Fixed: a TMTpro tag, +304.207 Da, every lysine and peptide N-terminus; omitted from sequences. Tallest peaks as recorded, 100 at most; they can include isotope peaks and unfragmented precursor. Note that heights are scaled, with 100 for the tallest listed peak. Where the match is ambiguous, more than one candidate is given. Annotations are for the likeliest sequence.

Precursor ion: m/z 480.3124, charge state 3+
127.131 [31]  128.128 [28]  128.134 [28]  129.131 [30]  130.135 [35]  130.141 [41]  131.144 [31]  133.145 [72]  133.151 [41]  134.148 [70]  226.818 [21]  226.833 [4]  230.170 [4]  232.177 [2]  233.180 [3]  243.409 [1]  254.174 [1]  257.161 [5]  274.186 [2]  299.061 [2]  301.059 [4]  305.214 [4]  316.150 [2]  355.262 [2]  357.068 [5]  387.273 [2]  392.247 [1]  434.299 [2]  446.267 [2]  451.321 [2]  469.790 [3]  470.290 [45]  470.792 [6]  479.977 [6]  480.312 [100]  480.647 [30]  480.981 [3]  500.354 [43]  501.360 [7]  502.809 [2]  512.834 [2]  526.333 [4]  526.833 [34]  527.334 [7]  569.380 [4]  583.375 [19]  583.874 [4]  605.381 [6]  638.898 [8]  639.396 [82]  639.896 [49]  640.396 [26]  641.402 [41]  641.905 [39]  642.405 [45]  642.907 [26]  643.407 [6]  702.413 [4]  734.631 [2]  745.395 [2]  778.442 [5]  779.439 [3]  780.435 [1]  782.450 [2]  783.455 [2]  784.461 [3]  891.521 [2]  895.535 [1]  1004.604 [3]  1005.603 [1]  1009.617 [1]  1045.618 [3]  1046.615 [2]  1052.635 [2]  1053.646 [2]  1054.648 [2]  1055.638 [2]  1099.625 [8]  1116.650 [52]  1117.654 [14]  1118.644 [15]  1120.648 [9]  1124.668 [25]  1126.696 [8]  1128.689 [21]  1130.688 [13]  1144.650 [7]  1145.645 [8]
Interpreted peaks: 127.131 = tag reporter, 128.128 = tag reporter, 128.134 = tag reporter, 129.131 = tag reporter, 130.135 = tag reporter, 130.141 = tag reporter, 131.144 = tag reporter, 133.145 = tag reporter, 133.151 = tag reporter, 134.148 = tag reporter, 257.161 = y2-NH3, 274.186 = y2, 305.214 = tag ion, 316.150 = internal-SDL, 387.273 = y3, 470.290 = b3++, 470.792 = b3++ M+1, 480.312 = precursor+++, 480.647 = precursor+++ M+1, 480.981 = precursor+++ M+2, 500.354 = y4, 501.360 = y4 M+1, 526.833 = b4++, 527.334 = b4++ M+1, 583.375 = b5++, 583.874 = b5++ M+1, 702.413 = y6
Top candidate: KSDLIVR (toss-up); or KSDLLVR (toss-up)
I/L variants: identical fragment masses.

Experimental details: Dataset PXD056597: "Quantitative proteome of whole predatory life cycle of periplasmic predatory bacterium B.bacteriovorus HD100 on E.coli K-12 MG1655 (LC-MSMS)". The sample originates from Bdellovibrio bacteriovorus HD100. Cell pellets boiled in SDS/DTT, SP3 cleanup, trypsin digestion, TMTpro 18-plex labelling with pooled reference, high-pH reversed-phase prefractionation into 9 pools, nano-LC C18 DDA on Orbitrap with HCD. The sample: strain: HD100 and K-12 MG1655; material: cell pellet; genotype: wild type; medium: Ca/HEPES buffer. Enzyme used for proteolysis: trypsin. The peptides were measured on Orbitrap Fusion Lumos.